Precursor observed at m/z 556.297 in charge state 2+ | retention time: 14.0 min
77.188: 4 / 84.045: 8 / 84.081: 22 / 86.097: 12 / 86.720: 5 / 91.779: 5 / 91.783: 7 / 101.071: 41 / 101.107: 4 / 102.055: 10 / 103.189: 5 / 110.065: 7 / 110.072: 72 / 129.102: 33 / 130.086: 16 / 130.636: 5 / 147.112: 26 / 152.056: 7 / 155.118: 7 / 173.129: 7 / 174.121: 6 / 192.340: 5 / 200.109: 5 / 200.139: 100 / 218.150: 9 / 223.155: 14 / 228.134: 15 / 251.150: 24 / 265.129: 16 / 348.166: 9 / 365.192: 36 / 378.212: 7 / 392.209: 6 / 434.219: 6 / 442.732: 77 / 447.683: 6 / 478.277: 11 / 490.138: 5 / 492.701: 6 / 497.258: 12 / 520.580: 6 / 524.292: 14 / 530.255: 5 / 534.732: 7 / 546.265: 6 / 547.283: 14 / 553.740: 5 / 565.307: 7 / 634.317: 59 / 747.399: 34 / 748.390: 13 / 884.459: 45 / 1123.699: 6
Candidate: (cam)-AVHLSSGGQAK - likely, 75%
Peaks accounted for: imm(Q-NH3) at 84.05, imm(K-NH3) at 84.08, imm(L/I) at 86.10, a1 at 101.07, imm(K) at 101.11, imm(H) at 110.07, y1-H2O at 129.10, y1-NH3 at 130.09, y1 at 147.11, a2 at 200.14, y2 at 218.15, internal HL-CO at 223.16, b2 at 228.13, internal HL at 251.15, b3 at 365.19, y9-NH3++ at 434.22, y9++ at 442.73, b4 at 478.28, y6-NH3 at 530.26, y6 at 547.28, b5 at 565.31, y7 at 634.32, y8 at 747.40, y9 at 884.46

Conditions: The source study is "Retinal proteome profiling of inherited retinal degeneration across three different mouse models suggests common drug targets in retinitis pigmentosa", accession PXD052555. The sample material stems from Mus musculus. Sample details: material: retina; genotype: Pde6b rd10 homozygous; health: retinitis pigmentosa model; time: postnatal day 38; setting: dark rearing to postnatal day 28, then cyclic light rearing for 9 days; sex: male. The protease here was trypsin. Which instrument and fragmentation? Q Exactive and HCD.